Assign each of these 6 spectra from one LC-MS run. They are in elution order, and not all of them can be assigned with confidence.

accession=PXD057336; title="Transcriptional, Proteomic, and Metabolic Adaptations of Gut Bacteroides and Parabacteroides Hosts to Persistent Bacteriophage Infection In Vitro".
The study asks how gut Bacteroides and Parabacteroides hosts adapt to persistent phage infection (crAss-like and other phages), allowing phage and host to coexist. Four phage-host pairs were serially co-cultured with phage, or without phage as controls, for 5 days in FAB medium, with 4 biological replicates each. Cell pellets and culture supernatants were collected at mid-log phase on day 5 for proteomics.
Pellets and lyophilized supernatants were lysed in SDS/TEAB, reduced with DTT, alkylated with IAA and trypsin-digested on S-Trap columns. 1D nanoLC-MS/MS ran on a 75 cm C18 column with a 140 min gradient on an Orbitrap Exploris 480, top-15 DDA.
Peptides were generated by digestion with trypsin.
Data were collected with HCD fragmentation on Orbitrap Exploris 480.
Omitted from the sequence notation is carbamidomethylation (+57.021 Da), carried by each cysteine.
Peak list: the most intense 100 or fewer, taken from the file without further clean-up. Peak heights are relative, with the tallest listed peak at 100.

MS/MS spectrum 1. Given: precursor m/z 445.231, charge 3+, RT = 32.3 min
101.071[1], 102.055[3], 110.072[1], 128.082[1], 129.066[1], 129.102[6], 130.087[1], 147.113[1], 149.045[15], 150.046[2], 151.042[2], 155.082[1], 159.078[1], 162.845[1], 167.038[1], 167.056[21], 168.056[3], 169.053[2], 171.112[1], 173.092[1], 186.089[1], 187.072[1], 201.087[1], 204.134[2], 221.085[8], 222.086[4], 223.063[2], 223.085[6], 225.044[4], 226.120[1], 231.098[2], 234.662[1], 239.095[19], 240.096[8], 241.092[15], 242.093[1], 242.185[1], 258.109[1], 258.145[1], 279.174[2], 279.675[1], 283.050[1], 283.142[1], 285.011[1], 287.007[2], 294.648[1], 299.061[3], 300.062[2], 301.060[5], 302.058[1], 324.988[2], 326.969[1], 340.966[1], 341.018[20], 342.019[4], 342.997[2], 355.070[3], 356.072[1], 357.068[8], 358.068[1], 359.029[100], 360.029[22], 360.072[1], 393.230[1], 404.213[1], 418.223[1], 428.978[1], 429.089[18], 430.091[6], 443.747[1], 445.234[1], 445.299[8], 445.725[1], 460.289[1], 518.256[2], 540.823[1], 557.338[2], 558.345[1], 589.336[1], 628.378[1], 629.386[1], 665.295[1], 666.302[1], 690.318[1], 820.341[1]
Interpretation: LKEVAQM[Oxidation]NAEGK
Chance of being right: 0.90
Alternative assignments: none close
Fragment matches:
101.071,imm. Q
102.055,imm. E
129.102,y1-H2O
130.087,y1-NH3
147.113,y1
204.134,y2
242.185,b2
404.213,y4
445.234,prec³⁺
518.256,y5
665.295,y6
666.302,y6 13C

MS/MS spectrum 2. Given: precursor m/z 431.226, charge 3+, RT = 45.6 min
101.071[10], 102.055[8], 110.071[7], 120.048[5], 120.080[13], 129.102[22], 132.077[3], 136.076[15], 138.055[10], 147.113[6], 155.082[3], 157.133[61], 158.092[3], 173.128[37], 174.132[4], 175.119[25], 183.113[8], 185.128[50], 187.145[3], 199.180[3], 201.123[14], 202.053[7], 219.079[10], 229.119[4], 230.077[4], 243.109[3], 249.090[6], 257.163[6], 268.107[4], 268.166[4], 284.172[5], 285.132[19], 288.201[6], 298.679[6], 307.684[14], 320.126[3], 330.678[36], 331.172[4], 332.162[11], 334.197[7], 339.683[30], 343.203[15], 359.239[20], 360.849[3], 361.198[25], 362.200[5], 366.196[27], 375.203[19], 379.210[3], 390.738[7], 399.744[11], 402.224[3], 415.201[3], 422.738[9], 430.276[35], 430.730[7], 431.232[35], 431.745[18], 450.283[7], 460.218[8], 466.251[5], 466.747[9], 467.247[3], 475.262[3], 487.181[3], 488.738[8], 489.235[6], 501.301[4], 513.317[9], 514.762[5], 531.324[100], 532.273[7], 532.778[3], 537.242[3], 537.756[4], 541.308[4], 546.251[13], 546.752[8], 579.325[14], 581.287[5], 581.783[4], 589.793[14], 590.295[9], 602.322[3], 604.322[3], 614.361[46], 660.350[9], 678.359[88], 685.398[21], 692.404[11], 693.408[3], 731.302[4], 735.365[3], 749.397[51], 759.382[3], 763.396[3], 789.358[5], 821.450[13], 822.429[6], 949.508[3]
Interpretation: LDNQEIEFKR
Chance of being right: 0.90
Alternative assignments: none close
Fragment matches:
101.071,imm. Q
102.055,imm. E
120.080,imm. F
158.092,y1-NH3
175.119,y1
201.123,a2
229.119,b2
402.224,y6-H2O²⁺
450.283,y3
466.251,y7-H2O²⁺
466.747,y7-NH3²⁺
467.247,y7-NH3²⁺ 13C
475.262,y7²⁺
532.273,y8²⁺
532.778,y8²⁺ 13C
579.325,y4
581.287,y9-NH3²⁺
581.783,y9-NH3²⁺ 13C
589.793,y9²⁺
590.295,y9²⁺ 13C
692.404,y5
693.408,y5 13C
821.450,y6
949.508,y7

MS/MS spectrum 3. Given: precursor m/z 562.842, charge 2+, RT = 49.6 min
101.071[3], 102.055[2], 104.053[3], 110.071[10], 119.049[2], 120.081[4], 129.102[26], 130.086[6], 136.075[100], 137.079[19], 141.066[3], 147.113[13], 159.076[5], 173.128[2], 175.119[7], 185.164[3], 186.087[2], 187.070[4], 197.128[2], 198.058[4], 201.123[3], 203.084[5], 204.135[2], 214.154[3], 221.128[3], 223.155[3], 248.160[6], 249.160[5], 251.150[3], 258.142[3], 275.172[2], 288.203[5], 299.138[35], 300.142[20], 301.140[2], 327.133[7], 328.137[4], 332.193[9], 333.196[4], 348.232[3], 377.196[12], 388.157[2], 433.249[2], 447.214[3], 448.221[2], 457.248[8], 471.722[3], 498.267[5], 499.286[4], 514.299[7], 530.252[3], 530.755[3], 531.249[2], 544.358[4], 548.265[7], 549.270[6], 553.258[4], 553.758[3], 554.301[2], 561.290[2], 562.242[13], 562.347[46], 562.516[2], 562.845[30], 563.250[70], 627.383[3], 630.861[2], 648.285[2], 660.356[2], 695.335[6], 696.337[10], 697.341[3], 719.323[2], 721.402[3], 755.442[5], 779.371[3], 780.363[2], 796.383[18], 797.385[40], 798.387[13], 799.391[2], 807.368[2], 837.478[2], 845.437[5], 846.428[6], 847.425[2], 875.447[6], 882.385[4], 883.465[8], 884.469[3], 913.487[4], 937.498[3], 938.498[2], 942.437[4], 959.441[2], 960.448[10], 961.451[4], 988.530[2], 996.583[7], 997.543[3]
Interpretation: KLQQLPELR
Chance of being right: 0.90
Alternative assignments: none close
Fragment matches:
101.071,imm. Q
102.055,imm. E
175.119,y1
288.203,y2
433.249,y7-H2O²⁺
514.299,y4
562.845,prec²⁺
627.383,y5
755.442,y6
837.478,b7
996.583,y8
Another precursor seems to contribute: YYTFTDGQK (2+), giving y1 147.113, y2 275.172, b2 327.133, y3 332.193, y5 548.265, y6 695.335, y7 796.383, y8 959.441

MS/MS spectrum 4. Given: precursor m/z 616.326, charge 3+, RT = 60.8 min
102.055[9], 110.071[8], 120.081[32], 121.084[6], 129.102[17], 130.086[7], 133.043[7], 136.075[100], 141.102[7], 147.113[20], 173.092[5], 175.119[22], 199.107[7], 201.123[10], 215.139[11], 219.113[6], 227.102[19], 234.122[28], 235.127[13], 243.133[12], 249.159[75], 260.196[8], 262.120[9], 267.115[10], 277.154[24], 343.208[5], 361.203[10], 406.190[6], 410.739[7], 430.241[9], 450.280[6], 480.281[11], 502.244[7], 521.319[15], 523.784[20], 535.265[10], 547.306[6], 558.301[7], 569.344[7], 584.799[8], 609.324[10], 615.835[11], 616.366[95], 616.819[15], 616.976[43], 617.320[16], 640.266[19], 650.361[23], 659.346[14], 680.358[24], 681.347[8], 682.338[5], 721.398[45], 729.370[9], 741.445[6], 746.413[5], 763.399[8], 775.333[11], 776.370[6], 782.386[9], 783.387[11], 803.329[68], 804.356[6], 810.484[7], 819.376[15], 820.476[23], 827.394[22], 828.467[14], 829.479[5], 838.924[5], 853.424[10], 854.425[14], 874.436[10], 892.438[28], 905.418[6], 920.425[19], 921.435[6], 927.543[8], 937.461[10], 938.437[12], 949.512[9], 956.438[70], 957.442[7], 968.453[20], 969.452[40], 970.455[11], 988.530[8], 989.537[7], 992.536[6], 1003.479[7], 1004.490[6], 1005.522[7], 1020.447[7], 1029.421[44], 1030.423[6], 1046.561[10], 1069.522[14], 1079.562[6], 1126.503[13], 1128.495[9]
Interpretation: GLRPGLFSVTCTQSPAR
Chance of being right: 0.90
Alternative assignments: none close
Fragment matches:
120.081,imm. F
121.084,imm. F 13C
133.043,imm. C(cam)
175.119,y1
343.208,y3
430.241,y4
558.301,y5
659.346,y6
741.445,b7
819.376,y7
828.467,b8
838.924,y15²⁺
920.425,y8
921.435,y8 13C
927.543,b9
Another precursor seems to contribute: YLEM[Oxidation]AEGYIK (2+), giving y1 147.113, y2 260.196, b2 277.154, y4 480.281, y5 609.324, y6 680.358, y7 827.394, y8 956.438, y9 1069.522

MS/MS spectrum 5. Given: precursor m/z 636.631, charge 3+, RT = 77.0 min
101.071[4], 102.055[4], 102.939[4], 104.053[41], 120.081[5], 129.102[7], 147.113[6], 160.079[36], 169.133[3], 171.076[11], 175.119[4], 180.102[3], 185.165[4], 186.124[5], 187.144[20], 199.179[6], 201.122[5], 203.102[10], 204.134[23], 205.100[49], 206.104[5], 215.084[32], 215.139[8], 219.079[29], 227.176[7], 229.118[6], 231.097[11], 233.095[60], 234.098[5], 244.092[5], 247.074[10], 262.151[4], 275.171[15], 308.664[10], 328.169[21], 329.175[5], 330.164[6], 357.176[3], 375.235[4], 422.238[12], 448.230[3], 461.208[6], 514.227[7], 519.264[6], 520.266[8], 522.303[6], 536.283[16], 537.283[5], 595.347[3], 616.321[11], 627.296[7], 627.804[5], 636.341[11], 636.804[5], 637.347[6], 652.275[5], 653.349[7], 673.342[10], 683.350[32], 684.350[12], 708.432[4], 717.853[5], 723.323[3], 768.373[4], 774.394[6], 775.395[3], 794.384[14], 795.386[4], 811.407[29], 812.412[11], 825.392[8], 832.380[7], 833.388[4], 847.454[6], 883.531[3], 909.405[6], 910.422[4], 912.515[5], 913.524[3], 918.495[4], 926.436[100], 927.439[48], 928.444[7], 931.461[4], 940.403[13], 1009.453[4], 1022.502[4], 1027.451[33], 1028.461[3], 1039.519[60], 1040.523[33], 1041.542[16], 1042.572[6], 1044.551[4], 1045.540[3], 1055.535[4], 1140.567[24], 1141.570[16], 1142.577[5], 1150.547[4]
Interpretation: LGTFLDDQDETGPAICR
Chance of being right: 0.90
Alternative assignments: none close
Fragment matches:
101.071,imm. Q
102.055,imm. E
120.081,imm. F
175.119,y1
308.664,y5²⁺
448.230,y3
519.264,y4
616.321,y5
673.342,y6
774.394,y7
775.395,y7 13C
Another precursor seems to contribute: MTIDQFNFAGK (2+), giving y1 147.113, y2 204.134, b2 233.095, y3 275.171, y4 422.238, b4 461.208, y5 536.283, y6 683.350, y7 811.407, y8 926.436, y9 1039.519, y10 1140.567

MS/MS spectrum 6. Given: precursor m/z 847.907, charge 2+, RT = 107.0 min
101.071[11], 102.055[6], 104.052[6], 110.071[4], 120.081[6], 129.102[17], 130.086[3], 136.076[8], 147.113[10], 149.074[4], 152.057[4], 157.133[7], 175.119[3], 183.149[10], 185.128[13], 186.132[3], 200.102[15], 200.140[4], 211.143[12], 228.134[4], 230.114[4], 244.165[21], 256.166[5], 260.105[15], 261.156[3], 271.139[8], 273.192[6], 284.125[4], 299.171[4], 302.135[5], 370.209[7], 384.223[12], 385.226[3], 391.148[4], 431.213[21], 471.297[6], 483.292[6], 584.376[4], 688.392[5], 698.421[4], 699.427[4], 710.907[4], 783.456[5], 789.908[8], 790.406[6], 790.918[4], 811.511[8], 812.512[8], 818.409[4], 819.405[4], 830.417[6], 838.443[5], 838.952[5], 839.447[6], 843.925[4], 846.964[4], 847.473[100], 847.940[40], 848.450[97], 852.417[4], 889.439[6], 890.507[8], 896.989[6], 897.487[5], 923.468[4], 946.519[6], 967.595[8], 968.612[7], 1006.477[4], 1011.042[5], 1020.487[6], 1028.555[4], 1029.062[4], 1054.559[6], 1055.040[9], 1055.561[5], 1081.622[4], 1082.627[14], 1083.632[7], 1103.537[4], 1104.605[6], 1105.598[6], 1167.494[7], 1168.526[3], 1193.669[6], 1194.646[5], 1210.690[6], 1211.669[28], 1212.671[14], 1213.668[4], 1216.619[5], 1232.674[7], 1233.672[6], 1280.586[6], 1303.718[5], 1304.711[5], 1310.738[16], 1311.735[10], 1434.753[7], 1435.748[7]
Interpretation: ETAILM[Oxidation]MADAVEAASR
Chance of being right: 0.70
Alternative assignments: ETAILMM[Oxidation]ADAVEAASR [0.20]
Fragment matches for the first candidate:
102.055,a1
104.052,imm. M
175.119,y1
284.125,b3-H2O
302.135,b3
818.409,y8
889.439,y9
1020.487,y10
1167.494,y11
1280.586,y12
Another precursor seems to contribute: IAAQVENGVLNINLPK (2+), giving y1 147.113, b2 185.128, y2 244.165, b3 256.166, b4 384.223, b5 483.292, y5 584.376, y6 698.421, y9 967.595